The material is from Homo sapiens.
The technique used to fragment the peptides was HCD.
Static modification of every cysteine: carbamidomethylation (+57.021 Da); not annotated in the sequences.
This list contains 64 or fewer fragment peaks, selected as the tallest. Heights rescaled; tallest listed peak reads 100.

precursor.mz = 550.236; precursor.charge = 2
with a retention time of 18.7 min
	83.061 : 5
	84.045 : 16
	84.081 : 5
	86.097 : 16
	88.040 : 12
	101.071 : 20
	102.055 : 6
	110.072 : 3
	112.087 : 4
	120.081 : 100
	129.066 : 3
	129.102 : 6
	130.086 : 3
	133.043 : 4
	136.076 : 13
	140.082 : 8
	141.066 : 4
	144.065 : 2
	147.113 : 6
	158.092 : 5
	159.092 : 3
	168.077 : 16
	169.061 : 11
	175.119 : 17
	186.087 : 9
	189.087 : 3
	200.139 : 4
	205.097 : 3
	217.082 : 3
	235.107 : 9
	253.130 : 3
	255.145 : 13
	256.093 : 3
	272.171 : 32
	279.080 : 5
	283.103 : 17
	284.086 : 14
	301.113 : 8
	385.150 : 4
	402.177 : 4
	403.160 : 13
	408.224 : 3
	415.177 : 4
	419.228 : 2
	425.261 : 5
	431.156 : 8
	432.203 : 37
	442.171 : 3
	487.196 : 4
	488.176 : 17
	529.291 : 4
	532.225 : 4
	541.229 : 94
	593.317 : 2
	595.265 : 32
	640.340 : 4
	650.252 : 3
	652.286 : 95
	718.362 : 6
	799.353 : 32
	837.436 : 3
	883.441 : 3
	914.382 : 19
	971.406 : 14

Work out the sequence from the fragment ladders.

The precursor appears at m/z 550.236 with charge 2+; its neutral mass is 1098.457 Da.

From a start of water plus a proton (19.018), the y ions read from the C-terminal end:
y1 175.119: +156.101 = R
y2 272.171: +97.052 = P
y3 432.203: +160.032 = C(+57.02)
y4 595.265: +163.062 = Y
y5 652.286: +57.021 = G
y6 799.353: +147.067 = F
y7 914.382: +115.029 = D
y8 971.406: +57.024 = G
Gap between the last y ion and the whole peptide (MH+): 128.06 = Q

b ladder, read from the N-terminal end, beginning with a proton (1.007):
b2 186.087: +185.080 = possibly A + N, or G + Q (order not shown)
b3 301.113: +115.026 = D

The assignment is QGDFGYCPR, and calculation gives its mass as 1098.455 Da.

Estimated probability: 99%
Fragment ions: 175.119 is y1 | 272.171 is y2 | 432.203 is y3 | 595.265 is y4 | 652.286 is y5 | 799.353 is y6 | 914.382 is y7 | 971.406 is y8 | 186.087 is b2 | 301.113 is b3 | 255.145 is y2-NH3 | 415.177 is y3-NH3 | 168.077 is b2-H2O | 169.061 is b2-NH3 | 283.103 is b3-H2O | 284.086 is b3-NH3 | 431.156 is b4-NH3 | 487.196 is b5-H2O | 488.176 is b5-NH3 | 650.252 is b6-H2O | 101.071 is a1 | 158.092 is a2 | 541.229 is parent-H2O++ | 205.097 is internal-FG | 84.045 is immonium Q-NH3 | 88.040 is immonium D | 112.087 is immonium R-NH3 | 120.081 is immonium F | 133.043 is immonium C(cam) | 136.076 is immonium Y